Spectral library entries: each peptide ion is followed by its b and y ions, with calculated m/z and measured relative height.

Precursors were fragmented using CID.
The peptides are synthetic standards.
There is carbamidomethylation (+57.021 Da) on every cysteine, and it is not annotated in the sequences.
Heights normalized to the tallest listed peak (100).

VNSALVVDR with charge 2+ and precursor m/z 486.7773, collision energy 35
mz: 601.367 | rel: 100 | ion: y5
mz: 759.436 | rel: 67 | ion: y7
mz: 389.214 | rel: 53 | ion: y3
mz: 214.119 | rel: 23 | ion: b2
mz: 672.404 | rel: 20 | ion: y6
mz: 372.188 | rel: 18 | ion: b4
mz: 584.340 | rel: 16 | ion: b6
mz: 290.146 | rel: 11 | ion: y2
mz: 301.151 | rel: 10 | ion: b3
mz: 301.187 | rel: 10 | ion: y5²⁺
mz: 175.119 | rel: 10 | ion: y1
mz: 437.243 | rel: 7 | ion: y8²⁺
mz: 873.479 | rel: 6 | ion: y8
mz: 683.409 | rel: 5 | ion: b7
mz: 798.436 | rel: 3 | ion: b8

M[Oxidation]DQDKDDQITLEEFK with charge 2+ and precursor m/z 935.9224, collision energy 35
mz: 766.398 | rel: 100 | ion: y6
mz: 1237.595 | rel: 76 | ion: y10
mz: 1365.690 | rel: 56 | ion: y11
mz: 864.304 | rel: 53 | ion: b7
mz: 1007.541 | rel: 52 | ion: y8
mz: 1122.568 | rel: 49 | ion: y9
mz: 1105.447 | rel: 47 | ion: b9
mz: 552.266 | rel: 41 | ion: y4
mz: 665.350 | rel: 41 | ion: y5
mz: 804.891 | rel: 36 | ion: y13²⁺
mz: 1577.664 | rel: 31 | ion: b13
mz: 879.482 | rel: 30 | ion: y7
mz: 506.155 | rel: 26 | ion: b4
mz: 749.277 | rel: 25 | ion: b6
mz: 1319.578 | rel: 22 | ion: b11
mz: 294.181 | rel: 22 | ion: y2
mz: 1448.621 | rel: 20 | ion: b12
mz: 1480.717 | rel: 20 | ion: y12
mz: 1206.494 | rel: 17 | ion: b10
mz: 683.348 | rel: 16 | ion: y11²⁺
mz: 423.224 | rel: 16 | ion: y3
mz: 992.363 | rel: 14 | ion: b8
mz: 862.405 | rel: 13 | ion: y14²⁺
mz: 862.870 | rel: 13 | ion: b14²⁺
mz: 553.227 | rel: 12 | ion: b9²⁺
mz: 391.128 | rel: 11 | ion: b3
mz: 789.335 | rel: 10 | ion: b13²⁺
mz: 724.814 | rel: 9 | ion: b12²⁺
mz: 634.250 | rel: 8 | ion: b5
mz: 603.751 | rel: 6 | ion: b10²⁺
mz: 740.862 | rel: 4 | ion: y12²⁺
mz: 660.293 | rel: 4 | ion: b11²⁺
mz: 1724.732 | rel: 4 | ion: b14
mz: 619.301 | rel: 2 | ion: y10²⁺
mz: 504.274 | rel: 1 | ion: y8²⁺
mz: 440.245 | rel: 1 | ion: y7²⁺
mz: 1608.775 | rel: 1 | ion: y13
mz: 1723.802 | rel: 1 | ion: y14
mz: 263.070 | rel: 1 | ion: b2

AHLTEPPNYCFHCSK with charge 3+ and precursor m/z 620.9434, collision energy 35
mz: 826.863 | rel: 100 | ion: y13²⁺
mz: 655.276 | rel: 90 | ion: y10²⁺
mz: 770.321 | rel: 31 | ion: y12²⁺
mz: 209.103 | rel: 20 | ion: b2
mz: 322.187 | rel: 17 | ion: b3
mz: 552.278 | rel: 17 | ion: b5
mz: 838.333 | rel: 10 | ion: y6
mz: 678.303 | rel: 7 | ion: y5
mz: 531.234 | rel: 5 | ion: y4
mz: 394.175 | rel: 5 | ion: y3
mz: 501.202 | rel: 5 | ion: y7²⁺
mz: 860.426 | rel: 4 | ion: b8
mz: 1001.397 | rel: 4 | ion: y7
mz: 512.248 | rel: 4 | ion: b9²⁺
mz: 592.264 | rel: 4 | ion: b10²⁺
mz: 606.750 | rel: 4 | ion: y9²⁺
mz: 734.327 | rel: 4 | ion: b12²⁺
mz: 719.798 | rel: 3 | ion: y11²⁺
mz: 423.235 | rel: 3 | ion: b4
mz: 1309.545 | rel: 3 | ion: y10
mz: 649.330 | rel: 2 | ion: b6
mz: 814.343 | rel: 2 | ion: b13²⁺
mz: 419.670 | rel: 2 | ion: y6²⁺
mz: 1212.492 | rel: 2 | ion: y9
mz: 857.859 | rel: 2 | ion: b14²⁺
mz: 1023.489 | rel: 2 | ion: b9
mz: 1115.440 | rel: 1 | ion: y8
mz: 430.717 | rel: 1 | ion: b8²⁺
mz: 325.169 | rel: 1 | ion: b6²⁺
mz: 339.655 | rel: 1 | ion: y5²⁺
mz: 373.695 | rel: 1 | ion: b7²⁺
mz: 234.145 | rel: 1 | ion: y2
mz: 665.798 | rel: 1 | ion: b11²⁺
mz: 212.121 | rel: 1 | ion: b4²⁺
mz: 558.224 | rel: 1 | ion: y8²⁺
mz: 1183.520 | rel: 1 | ion: b10
mz: 746.383 | rel: 1 | ion: b7
mz: 197.591 | rel: 1 | ion: y3²⁺
mz: 1330.589 | rel: 1 | ion: b11
mz: 266.121 | rel: 1 | ion: y4²⁺
mz: 895.393 | rel: 1 | ion: y14²⁺
mz: 1438.588 | rel: 1 | ion: y11

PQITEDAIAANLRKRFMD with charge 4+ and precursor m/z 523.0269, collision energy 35
mz: 611.330 | rel: 100 | ion: y10²⁺
mz: 667.872 | rel: 63 | ion: y11²⁺
mz: 575.811 | rel: 41 | ion: y9²⁺
mz: 445.584 | rel: 37 | ion: y11³⁺
mz: 469.263 | rel: 35 | ion: y12³⁺
mz: 755.357 | rel: 35 | ion: b7
mz: 684.320 | rel: 28 | ion: b6
mz: 507.605 | rel: 23 | ion: y13³⁺
mz: 507.951 | rel: 23 | ion: b14³⁺
mz: 621.996 | rel: 21 | ion: y16³⁺
mz: 412.154 | rel: 20 | ion: y3
mz: 652.688 | rel: 18 | ion: b17³⁺
mz: 703.390 | rel: 12 | ion: y12²⁺
mz: 407.889 | rel: 11 | ion: y10³⁺
mz: 440.250 | rel: 8 | ion: b4
mz: 569.293 | rel: 8 | ion: b5
mz: 760.904 | rel: 7 | ion: y13²⁺
mz: 761.423 | rel: 7 | ion: b14²⁺
mz: 426.729 | rel: 6 | ion: y6²⁺
mz: 339.203 | rel: 6 | ion: b3
mz: 584.302 | rel: 6 | ion: y15³⁺
mz: 559.985 | rel: 5 | ion: b15³⁺
mz: 540.293 | rel: 5 | ion: y8²⁺
mz: 226.119 | rel: 4 | ion: b2
mz: 550.619 | rel: 4 | ion: y14³⁺
mz: 284.822 | rel: 4 | ion: y6³⁺
mz: 568.255 | rel: 3 | ion: y4
mz: 696.350 | rel: 3 | ion: y5
mz: 384.210 | rel: 3 | ion: y9³⁺
mz: 825.425 | rel: 2 | ion: y14²⁺
mz: 868.441 | rel: 2 | ion: b8
mz: 360.531 | rel: 2 | ion: y8³⁺
mz: 697.375 | rel: 2 | ion: b13²⁺
mz: 609.008 | rel: 1 | ion: b16³⁺
mz: 932.491 | rel: 1 | ion: y16²⁺
mz: 265.085 | rel: 1 | ion: y2
mz: 852.451 | rel: 1 | ion: y6
mz: 839.473 | rel: 1 | ion: b15²⁺
mz: 939.478 | rel: 1 | ion: b9
mz: 996.520 | rel: 1 | ion: y17²⁺
mz: 965.535 | rel: 1 | ion: y7
mz: 1079.578 | rel: 1 | ion: y8

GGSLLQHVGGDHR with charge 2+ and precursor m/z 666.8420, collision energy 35
mz: 1021.506 | rel: 100 | ion: b11
mz: 312.178 | rel: 64 | ion: y2
mz: 792.436 | rel: 34 | ion: b8
mz: 541.248 | rel: 27 | ion: y5
mz: 640.316 | rel: 25 | ion: y6
mz: 777.375 | rel: 24 | ion: y7
mz: 905.434 | rel: 14 | ion: y8
mz: 693.368 | rel: 13 | ion: b7
mz: 1158.565 | rel: 8 | ion: b12
mz: 849.458 | rel: 5 | ion: b9
mz: 638.331 | rel: 5 | ion: y12²⁺
mz: 906.479 | rel: 4 | ion: b10
mz: 509.762 | rel: 3 | ion: y9²⁺
mz: 427.205 | rel: 3 | ion: y3
mz: 1018.518 | rel: 3 | ion: y9
mz: 484.226 | rel: 2 | ion: y4
mz: 453.220 | rel: 2 | ion: y8²⁺
mz: 453.743 | rel: 2 | ion: b10²⁺
mz: 556.309 | rel: 2 | ion: b6
mz: 315.166 | rel: 2 | ion: b4
mz: 428.250 | rel: 2 | ion: b5
mz: 566.305 | rel: 2 | ion: y10²⁺
mz: 389.191 | rel: 1 | ion: y7²⁺
mz: 347.188 | rel: 1 | ion: b7²⁺
mz: 511.257 | rel: 1 | ion: b11²⁺
mz: 1131.602 | rel: 1 | ion: y10
mz: 320.662 | rel: 1 | ion: y6²⁺
mz: 425.233 | rel: 1 | ion: b9²⁺

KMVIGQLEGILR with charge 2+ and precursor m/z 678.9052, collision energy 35
mz: 885.515 | rel: 100 | ion: y8
mz: 998.599 | rel: 60 | ion: y9
mz: 1097.668 | rel: 44 | ion: y10
mz: 1228.708 | rel: 26 | ion: y11
mz: 458.309 | rel: 23 | ion: y4
mz: 472.295 | rel: 19 | ion: b4
mz: 700.435 | rel: 19 | ion: y6
mz: 587.351 | rel: 16 | ion: y5
mz: 828.494 | rel: 15 | ion: y7
mz: 899.502 | rel: 11 | ion: b8
mz: 359.211 | rel: 7 | ion: b3
mz: 657.375 | rel: 7 | ion: b6
mz: 770.459 | rel: 5 | ion: b7
mz: 529.317 | rel: 5 | ion: b5
mz: 1182.692 | rel: 5 | ion: b11
mz: 1069.607 | rel: 5 | ion: b10
mz: 260.143 | rel: 4 | ion: b2
mz: 288.203 | rel: 4 | ion: y2
mz: 499.803 | rel: 3 | ion: y9²⁺
mz: 614.858 | rel: 3 | ion: y11²⁺
mz: 401.287 | rel: 2 | ion: y3
mz: 956.523 | rel: 1 | ion: b9
mz: 549.338 | rel: 1 | ion: y10²⁺
mz: 591.849 | rel: 1 | ion: b11²⁺
mz: 478.765 | rel: 1 | ion: b9²⁺
mz: 535.307 | rel: 1 | ion: b10²⁺
mz: 385.733 | rel: 1 | ion: b7²⁺
mz: 443.261 | rel: 1 | ion: y8²⁺
mz: 450.255 | rel: 1 | ion: b8²⁺
mz: 329.191 | rel: 1 | ion: b6²⁺
mz: 414.751 | rel: 1 | ion: y7²⁺

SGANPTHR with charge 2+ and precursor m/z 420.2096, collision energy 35
mz: 510.278 | rel: 100 | ion: y4
mz: 312.664 | rel: 32 | ion: y5²⁺
mz: 330.141 | rel: 30 | ion: b4
mz: 376.694 | rel: 21 | ion: y7²⁺
mz: 348.183 | rel: 19 | ion: y6²⁺
mz: 624.321 | rel: 18 | ion: y5
mz: 216.098 | rel: 17 | ion: b3
mz: 413.226 | rel: 15 | ion: y3
mz: 175.119 | rel: 12 | ion: y1
mz: 665.300 | rel: 11 | ion: b7
mz: 255.643 | rel: 10 | ion: y4²⁺
mz: 145.061 | rel: 8 | ion: b2
mz: 695.358 | rel: 3 | ion: y6
mz: 333.154 | rel: 2 | ion: b7²⁺
mz: 528.241 | rel: 2 | ion: b6
mz: 752.380 | rel: 1 | ion: y7
mz: 427.194 | rel: 1 | ion: b5

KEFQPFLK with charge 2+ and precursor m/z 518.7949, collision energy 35
mz: 908.488 | rel: 100 | ion: y7
mz: 779.445 | rel: 64 | ion: y6
mz: 504.318 | rel: 37 | ion: y4
mz: 890.477 | rel: 32 | ion: b7
mz: 777.393 | rel: 11 | ion: b6
mz: 260.197 | rel: 8 | ion: y2
mz: 632.377 | rel: 5 | ion: y5
mz: 405.213 | rel: 5 | ion: b3
mz: 533.272 | rel: 5 | ion: b4
mz: 258.145 | rel: 3 | ion: b2
mz: 315.666 | rel: 1 | ion: b5²⁺
mz: 147.113 | rel: 1 | ion: y1
mz: 389.200 | rel: 1 | ion: b6²⁺
mz: 630.325 | rel: 1 | ion: b5
mz: 407.265 | rel: 1 | ion: y3
mz: 390.226 | rel: 1 | ion: y6²⁺
mz: 445.742 | rel: 1 | ion: b7²⁺
mz: 267.140 | rel: 1 | ion: b4²⁺

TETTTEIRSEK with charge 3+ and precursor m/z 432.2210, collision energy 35
mz: 532.783 | rel: 100 | ion: y9²⁺
mz: 231.098 | rel: 13 | ion: b2
mz: 316.690 | rel: 11 | ion: y5²⁺
mz: 482.259 | rel: 7 | ion: y8²⁺
mz: 597.304 | rel: 5 | ion: y10²⁺
mz: 332.145 | rel: 1 | ion: b3
mz: 632.373 | rel: 1 | ion: y5
mz: 381.211 | rel: 1 | ion: y6²⁺
mz: 147.113 | rel: 1 | ion: y1
mz: 663.283 | rel: 1 | ion: b6
mz: 862.463 | rel: 1 | ion: y7
mz: 363.187 | rel: 1 | ion: y3
mz: 519.289 | rel: 1 | ion: y4
mz: 510.254 | rel: 1 | ion: b9²⁺
mz: 761.415 | rel: 1 | ion: y6
mz: 431.735 | rel: 1 | ion: y7²⁺
mz: 260.148 | rel: 1 | ion: y4²⁺
mz: 276.155 | rel: 1 | ion: y2
mz: 466.738 | rel: 1 | ion: b8²⁺
mz: 776.367 | rel: 1 | ion: b7
mz: 963.511 | rel: 1 | ion: y8
mz: 932.468 | rel: 1 | ion: b8
mz: 1019.500 | rel: 1 | ion: b9
mz: 1064.558 | rel: 1 | ion: y9

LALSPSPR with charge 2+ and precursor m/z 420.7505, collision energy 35
mz: 456.257 | rel: 100 | ion: y4
mz: 656.373 | rel: 89 | ion: y6
mz: 543.289 | rel: 64 | ion: y5
mz: 385.245 | rel: 45 | ion: b4
mz: 185.128 | rel: 41 | ion: b2
mz: 298.213 | rel: 21 | ion: b3
mz: 328.690 | rel: 17 | ion: y6²⁺
mz: 228.632 | rel: 11 | ion: y4²⁺
mz: 727.410 | rel: 6 | ion: y7
mz: 272.148 | rel: 5 | ion: y5²⁺
mz: 272.172 | rel: 5 | ion: y2
mz: 359.204 | rel: 2 | ion: y3
mz: 482.297 | rel: 1 | ion: b5
mz: 364.208 | rel: 1 | ion: y7²⁺
mz: 569.329 | rel: 1 | ion: b6
mz: 175.119 | rel: 1 | ion: y1
mz: 666.382 | rel: 1 | ion: b7

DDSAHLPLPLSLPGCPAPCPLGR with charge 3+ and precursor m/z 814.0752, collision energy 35
mz: 787.388 | rel: 100 | ion: b15²⁺
mz: 867.451 | rel: 92 | ion: y8
mz: 630.335 | rel: 78 | ion: b12²⁺
mz: 796.408 | rel: 77 | ion: y15²⁺
mz: 1259.663 | rel: 60 | ion: b12
mz: 573.793 | rel: 37 | ion: b11²⁺
mz: 699.361 | rel: 35 | ion: y6
mz: 1105.043 | rel: 26 | ion: b21²⁺
mz: 1105.582 | rel: 26 | ion: y21²⁺
mz: 999.974 | rel: 23 | ion: b19²⁺
mz: 871.433 | rel: 19 | ion: b17²⁺
mz: 770.398 | rel: 18 | ion: y7
mz: 434.229 | rel: 16 | ion: y8²⁺
mz: 530.277 | rel: 16 | ion: b10²⁺
mz: 678.862 | rel: 16 | ion: b13²⁺
mz: 442.277 | rel: 15 | ion: y4
mz: 1573.768 | rel: 11 | ion: b15
mz: 849.410 | rel: 8 | ion: b8
mz: 350.184 | rel: 7 | ion: y6²⁺
mz: 691.339 | rel: 7 | ion: y13²⁺
mz: 1059.547 | rel: 6 | ion: b10
mz: 602.308 | rel: 6 | ion: y5
mz: 473.735 | rel: 5 | ion: b9²⁺
mz: 1146.579 | rel: 5 | ion: b11
mz: 639.273 | rel: 4 | ion: b6
mz: 1027.481 | rel: 3 | ion: y9
mz: 1026.548 | rel: 3 | ion: y19²⁺
mz: 1133.553 | rel: 3 | ion: b22²⁺
mz: 835.914 | rel: 2 | ion: b16²⁺
mz: 1413.737 | rel: 2 | ion: b14
mz: 526.189 | rel: 2 | ion: b5
mz: 1048.501 | rel: 2 | ion: b20²⁺
mz: 232.140 | rel: 2 | ion: y2
mz: 1181.555 | rel: 2 | ion: y11
mz: 425.209 | rel: 2 | ion: b8²⁺
mz: 389.130 | rel: 1 | ion: b4
mz: 385.703 | rel: 1 | ion: y7²⁺
mz: 231.061 | rel: 1 | ion: b2
mz: 1381.672 | rel: 1 | ion: y13
mz: 946.463 | rel: 1 | ion: b9
mz: 1741.858 | rel: 1 | ion: b17
mz: 1356.716 | rel: 1 | ion: b13
mz: 1084.503 | rel: 1 | ion: y10
mz: 1294.640 | rel: 1 | ion: y12
mz: 318.093 | rel: 1 | ion: b3

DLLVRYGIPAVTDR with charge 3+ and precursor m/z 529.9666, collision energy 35
mz: 329.680 | rel: 100 | ion: y6²⁺
mz: 465.774 | rel: 40 | ion: b8²⁺
mz: 930.541 | rel: 36 | ion: b8
mz: 658.352 | rel: 34 | ion: y6
mz: 680.391 | rel: 18 | ion: y12²⁺
mz: 623.849 | rel: 7 | ion: y11²⁺
mz: 490.262 | rel: 6 | ion: y4
mz: 561.299 | rel: 4 | ion: y5
mz: 817.457 | rel: 4 | ion: b7
mz: 574.315 | rel: 3 | ion: y10²⁺
mz: 391.194 | rel: 3 | ion: y3
mz: 514.300 | rel: 2 | ion: b9²⁺
mz: 229.118 | rel: 2 | ion: b2
mz: 409.232 | rel: 2 | ion: b7²⁺
mz: 549.819 | rel: 2 | ion: b10²⁺
mz: 599.353 | rel: 2 | ion: b11²⁺
mz: 342.202 | rel: 2 | ion: b3
mz: 386.222 | rel: 1 | ion: y7²⁺
mz: 441.271 | rel: 1 | ion: b4
mz: 245.635 | rel: 1 | ion: y4²⁺
mz: 175.119 | rel: 1 | ion: y1
mz: 649.877 | rel: 1 | ion: b12²⁺
mz: 597.372 | rel: 1 | ion: b5
mz: 290.146 | rel: 1 | ion: y2
mz: 414.732 | rel: 1 | ion: y8²⁺
mz: 771.436 | rel: 1 | ion: y7
mz: 496.264 | rel: 1 | ion: y9²⁺
mz: 828.457 | rel: 1 | ion: y8
mz: 299.190 | rel: 1 | ion: b5²⁺
mz: 760.435 | rel: 1 | ion: b6
mz: 707.390 | rel: 1 | ion: b13²⁺
mz: 1098.631 | rel: 1 | ion: b10
mz: 991.521 | rel: 1 | ion: y9
mz: 281.153 | rel: 1 | ion: y5²⁺
mz: 196.100 | rel: 1 | ion: y3²⁺

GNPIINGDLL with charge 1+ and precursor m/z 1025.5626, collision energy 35
mz: 894.468 | rel: 100 | ion: b9
mz: 854.498 | rel: 76 | ion: y8
mz: 781.384 | rel: 24 | ion: b8
mz: 644.361 | rel: 21 | ion: y6
mz: 495.293 | rel: 18 | ion: b5
mz: 609.336 | rel: 9 | ion: b6
mz: 531.277 | rel: 8 | ion: y5
mz: 382.208 | rel: 6 | ion: b4
mz: 666.357 | rel: 4 | ion: b7
mz: 417.234 | rel: 1 | ion: y4
mz: 757.445 | rel: 1 | ion: y7
mz: 968.541 | rel: 1 | ion: y9
mz: 360.213 | rel: 1 | ion: y3

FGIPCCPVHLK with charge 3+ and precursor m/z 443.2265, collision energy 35
mz: 505.749 | rel: 100 | ion: y8²⁺
mz: 562.291 | rel: 12 | ion: y9²⁺
mz: 590.802 | rel: 11 | ion: y10²⁺
mz: 591.283 | rel: 11 | ion: b10²⁺
mz: 593.377 | rel: 6 | ion: y5
mz: 318.181 | rel: 5 | ion: b3
mz: 205.097 | rel: 4 | ion: b2
mz: 297.192 | rel: 3 | ion: y5²⁺
mz: 496.324 | rel: 3 | ion: y4
mz: 260.197 | rel: 2 | ion: y2
mz: 397.256 | rel: 2 | ion: y3
mz: 415.234 | rel: 2 | ion: b4
mz: 753.408 | rel: 2 | ion: y6
mz: 534.741 | rel: 1 | ion: b9²⁺
mz: 457.223 | rel: 1 | ion: y7²⁺
mz: 575.265 | rel: 1 | ion: b5
mz: 377.207 | rel: 1 | ion: y6²⁺
mz: 147.113 | rel: 1 | ion: y1
mz: 735.295 | rel: 1 | ion: b6
mz: 199.132 | rel: 1 | ion: y3²⁺
mz: 1010.491 | rel: 1 | ion: y8
mz: 913.438 | rel: 1 | ion: y7
mz: 1068.475 | rel: 1 | ion: b9
mz: 832.348 | rel: 1 | ion: b7
mz: 931.416 | rel: 1 | ion: b8